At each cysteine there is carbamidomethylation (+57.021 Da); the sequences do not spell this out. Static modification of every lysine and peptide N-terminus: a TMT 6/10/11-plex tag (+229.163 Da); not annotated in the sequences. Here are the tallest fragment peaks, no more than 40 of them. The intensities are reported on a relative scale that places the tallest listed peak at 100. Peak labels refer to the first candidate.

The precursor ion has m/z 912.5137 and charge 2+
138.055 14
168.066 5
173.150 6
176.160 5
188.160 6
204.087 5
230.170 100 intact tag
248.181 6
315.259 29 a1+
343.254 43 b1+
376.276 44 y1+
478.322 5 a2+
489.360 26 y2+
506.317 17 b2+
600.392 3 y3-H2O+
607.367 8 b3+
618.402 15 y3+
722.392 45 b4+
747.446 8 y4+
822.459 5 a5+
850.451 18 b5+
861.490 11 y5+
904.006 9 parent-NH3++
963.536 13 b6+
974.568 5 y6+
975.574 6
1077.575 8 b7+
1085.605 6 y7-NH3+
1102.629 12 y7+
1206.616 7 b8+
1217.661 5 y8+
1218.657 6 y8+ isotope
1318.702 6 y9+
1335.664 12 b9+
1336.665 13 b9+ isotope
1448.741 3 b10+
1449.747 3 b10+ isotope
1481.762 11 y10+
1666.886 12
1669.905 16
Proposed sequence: IYTDQLNEEIK, 99%
Calculated monoisotopic mass: 1823.0082 Da
Share of listed intensity explained: 86%
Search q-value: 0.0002
Protein: GTPase IMAP family member 7 (GIMAP7, Q8NHV1)
Measured neutral mass: 1823.013 Da

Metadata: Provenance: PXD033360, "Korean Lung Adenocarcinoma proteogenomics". This one is from Homo sapiens. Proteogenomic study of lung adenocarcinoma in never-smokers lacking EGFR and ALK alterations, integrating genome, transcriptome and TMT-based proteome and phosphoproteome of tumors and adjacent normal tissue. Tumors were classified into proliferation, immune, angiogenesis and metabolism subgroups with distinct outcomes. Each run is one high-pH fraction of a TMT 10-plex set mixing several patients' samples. Sample conditions: material: lung tissue; clinical group: never-smoker lung adenocarcinoma without EGFR or ALK alteration; extract: tryptic peptides, high-pH reversed-phase fraction, global proteome; fraction: 10. The sample was digested using trypsin. Spectra were recorded on Q Exactive using HCD fragmentation.